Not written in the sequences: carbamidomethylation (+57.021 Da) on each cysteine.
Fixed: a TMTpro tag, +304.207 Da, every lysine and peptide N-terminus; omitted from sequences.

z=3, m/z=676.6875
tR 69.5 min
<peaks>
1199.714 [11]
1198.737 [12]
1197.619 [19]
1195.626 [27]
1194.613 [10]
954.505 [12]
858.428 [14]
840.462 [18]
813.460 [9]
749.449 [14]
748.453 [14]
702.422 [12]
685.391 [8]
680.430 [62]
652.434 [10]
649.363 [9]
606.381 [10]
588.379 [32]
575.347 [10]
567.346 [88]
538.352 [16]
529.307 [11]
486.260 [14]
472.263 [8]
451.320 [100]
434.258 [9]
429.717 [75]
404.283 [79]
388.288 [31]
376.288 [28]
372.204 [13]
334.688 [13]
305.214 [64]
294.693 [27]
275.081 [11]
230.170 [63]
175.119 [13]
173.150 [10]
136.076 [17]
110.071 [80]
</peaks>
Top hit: VYLCNQDENHK
Estimated probability: 0.99
Competing matches: n/a
Chemical formula: C75[13C]14H140N20[15N]4O27S
Theoretical neutral mass: 2027.0392 Da
Precursor mass error: +0.7 ppm
Matched intensity: 61%
Cleavages seen: 8 of 10
Protein: Desmocollin-2 (DSC2, Q02487)
Neutral mass: 2027.041 Da
Order not fixed by the main ion series: Q6-E8
Peak assignments: y1 at 451.320, y2 at 588.379, y2^2 at 294.693, y3 at 702.422, b1 at 404.283, b2 at 567.346, b3 at 680.430, b4 at 840.462, b5 at 954.505, y3-NH3 at 685.391, y4-H2O at 813.460, a1 at 376.288, a3 at 652.434, int(CN) at 275.081, H immonium at 110.071, Y immonium at 136.076, whole tag at 305.214

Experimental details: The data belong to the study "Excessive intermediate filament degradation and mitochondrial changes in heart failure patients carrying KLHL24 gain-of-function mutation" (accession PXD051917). The sample under study is from Homo sapiens. For digestion, trypsin was used. Fragmentation: HCD; instrument: Orbitrap Exploris 480.